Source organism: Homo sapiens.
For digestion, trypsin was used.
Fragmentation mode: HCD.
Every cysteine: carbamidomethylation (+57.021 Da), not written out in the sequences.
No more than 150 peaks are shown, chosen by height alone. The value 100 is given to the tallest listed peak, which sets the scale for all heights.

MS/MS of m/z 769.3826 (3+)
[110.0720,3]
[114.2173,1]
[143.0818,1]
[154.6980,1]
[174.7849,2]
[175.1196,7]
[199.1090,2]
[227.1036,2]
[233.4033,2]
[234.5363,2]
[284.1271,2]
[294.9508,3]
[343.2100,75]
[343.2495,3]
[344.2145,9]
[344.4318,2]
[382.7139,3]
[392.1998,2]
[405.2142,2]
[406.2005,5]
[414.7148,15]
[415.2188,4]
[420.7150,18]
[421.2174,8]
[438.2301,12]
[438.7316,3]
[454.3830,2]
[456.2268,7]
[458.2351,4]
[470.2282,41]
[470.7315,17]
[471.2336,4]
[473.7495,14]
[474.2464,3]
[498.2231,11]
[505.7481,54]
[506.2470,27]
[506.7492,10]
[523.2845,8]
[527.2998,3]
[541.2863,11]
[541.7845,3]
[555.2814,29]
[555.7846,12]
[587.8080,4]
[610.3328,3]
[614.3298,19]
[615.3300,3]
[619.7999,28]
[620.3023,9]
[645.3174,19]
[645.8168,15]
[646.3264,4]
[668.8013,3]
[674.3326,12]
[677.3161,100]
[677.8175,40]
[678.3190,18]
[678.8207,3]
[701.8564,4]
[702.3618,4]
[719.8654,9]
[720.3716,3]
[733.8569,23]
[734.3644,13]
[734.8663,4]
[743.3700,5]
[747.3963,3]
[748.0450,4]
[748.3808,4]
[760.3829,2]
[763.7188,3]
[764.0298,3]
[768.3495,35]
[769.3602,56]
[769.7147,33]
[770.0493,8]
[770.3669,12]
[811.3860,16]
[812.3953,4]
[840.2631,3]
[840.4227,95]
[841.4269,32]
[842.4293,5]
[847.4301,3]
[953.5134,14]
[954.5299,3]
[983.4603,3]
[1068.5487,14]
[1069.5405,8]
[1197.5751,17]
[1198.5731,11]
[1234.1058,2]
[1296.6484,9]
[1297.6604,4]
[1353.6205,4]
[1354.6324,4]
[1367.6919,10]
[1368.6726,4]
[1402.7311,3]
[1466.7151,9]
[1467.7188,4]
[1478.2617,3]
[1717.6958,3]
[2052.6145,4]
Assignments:
- 175.12: y1
- 343.21: y3
- 458.24: y4
- 614.33: y6
- 743.37: y7
- 840.42: y8
- 420.72: y8++
- 953.51: y9
- 1068.55: y10
- 1197.58: y11
- 1296.65: y12
- 1367.69: y13
- 527.30: b4
- 674.33: b5
- 811.39: b6
- 406.20: b6++
- 470.23: b7++
- 505.75: b8++
- 555.28: b9++
- 619.80: b10++
- 1353.62: b11
- 677.32: b11++
- 1466.72: b12
- 733.86: b12++
- 610.33: b5-CH4SO
- 747.40: b6-CH4SO
- 668.80: b11-NH3++
- 748.05: prec-CH4SO+++
- 763.72: prec-NH3+++
- 199.11: internal PE-CO
- 227.10: internal PE
- 284.13: internal PEG
- 498.22: internal PEGVD
- 110.07: H immonium
- 344.21: y3 isotope
- 421.22: y8++ isotope
- 470.73: b7++ isotope
- 471.23: b7++ 2nd isotope
- 506.25: b8++ isotope
- 506.75: b8++ 2nd isotope
- 555.78: b9++ isotope
- 615.33: y6 isotope
- 620.30: b10++ isotope
- 677.82: b11++ isotope
- 678.32: b11++ 2nd isotope
- 678.82: b11++ 3rd isotope
- 734.36: b12++ isotope
- 734.87: b12++ 2nd isotope
- 748.38: prec-CH4SO+++ isotope
- 812.40: b6 isotope
- 841.43: y8 isotope
- 842.43: y8 2nd isotope
- 1198.57: y11 isotope
- 1297.66: y12 isotope
- 1354.63: b11 isotope
- 1467.72: b12 isotope
Peptide call: REQLM[Oxidation]HQAVEDLPEGVDPAR (prob. 0.99)
Molecular formula: C96H156N30O34S; Theoretical neutral mass: 2305.1121 Da; Intensity explained: 71%; Cleavages seen: 14 of 19; Protein: Villin-like protein (VILL, O15195); Position in protein: 798-817; Protein's organism: Homo sapiens; Neutral mass: 2305.126 Da; Stretches of unproven order: R1-L4, G15-V16, P18-A19